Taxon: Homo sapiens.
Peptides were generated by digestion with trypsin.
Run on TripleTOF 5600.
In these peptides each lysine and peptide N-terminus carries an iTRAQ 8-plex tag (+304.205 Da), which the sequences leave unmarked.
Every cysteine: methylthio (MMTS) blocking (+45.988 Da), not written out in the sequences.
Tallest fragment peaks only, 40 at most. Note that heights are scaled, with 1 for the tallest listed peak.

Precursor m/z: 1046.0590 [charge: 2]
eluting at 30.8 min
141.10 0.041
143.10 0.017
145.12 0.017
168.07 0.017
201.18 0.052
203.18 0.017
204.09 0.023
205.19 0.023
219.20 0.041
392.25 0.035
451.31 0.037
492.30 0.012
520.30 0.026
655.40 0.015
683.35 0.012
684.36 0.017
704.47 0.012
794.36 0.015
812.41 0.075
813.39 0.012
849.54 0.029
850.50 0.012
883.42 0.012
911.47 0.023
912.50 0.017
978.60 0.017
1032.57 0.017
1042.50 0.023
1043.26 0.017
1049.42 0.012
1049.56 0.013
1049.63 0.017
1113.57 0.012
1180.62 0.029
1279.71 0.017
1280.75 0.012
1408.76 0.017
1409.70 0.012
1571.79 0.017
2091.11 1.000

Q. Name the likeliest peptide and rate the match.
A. SQYEVMAEQNRK
Reliability: near certain

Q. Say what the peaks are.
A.
b1+: 392.25
b2+: 520.30
b4+: 812.41
b5+: 911.47
y6-NH3+: 1032.57
b6+: 1042.50
b7+: 1113.57
y7+: 1180.62
y8+: 1279.71
y9+: 1408.76
y10+: 1571.79
precursor+: 2091.11